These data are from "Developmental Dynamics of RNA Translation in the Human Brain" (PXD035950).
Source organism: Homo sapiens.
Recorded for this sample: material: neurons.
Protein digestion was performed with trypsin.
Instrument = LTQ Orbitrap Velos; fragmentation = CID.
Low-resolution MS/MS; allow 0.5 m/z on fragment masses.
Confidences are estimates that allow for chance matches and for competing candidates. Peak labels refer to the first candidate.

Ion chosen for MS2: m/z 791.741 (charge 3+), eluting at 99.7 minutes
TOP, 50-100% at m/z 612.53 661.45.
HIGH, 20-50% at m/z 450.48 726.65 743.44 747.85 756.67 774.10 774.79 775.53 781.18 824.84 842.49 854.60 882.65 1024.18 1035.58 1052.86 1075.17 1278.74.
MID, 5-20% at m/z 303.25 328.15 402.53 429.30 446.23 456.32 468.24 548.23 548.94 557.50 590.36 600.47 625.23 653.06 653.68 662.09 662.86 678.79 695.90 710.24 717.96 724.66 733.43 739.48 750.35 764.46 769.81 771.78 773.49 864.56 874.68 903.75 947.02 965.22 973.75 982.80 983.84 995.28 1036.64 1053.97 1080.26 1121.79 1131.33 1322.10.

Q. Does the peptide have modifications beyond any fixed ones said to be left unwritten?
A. Yes, this peptide has oxidation on M7.

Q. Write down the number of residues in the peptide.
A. Number of residues: 20.

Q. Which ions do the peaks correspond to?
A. 303.25 is y(2), 612.53 is y(5), 726.65 is y(6), 854.60 is y(7), 982.80 is y(8), 661.45 is y(11)++, 717.96 is y(12)++, 429.30 is b(4), 1278.74 is b(11), 824.84 is b(14)++

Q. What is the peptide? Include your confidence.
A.
#1 LSVEEFM[+15.9949]SLPELQQNPLVQR [secure]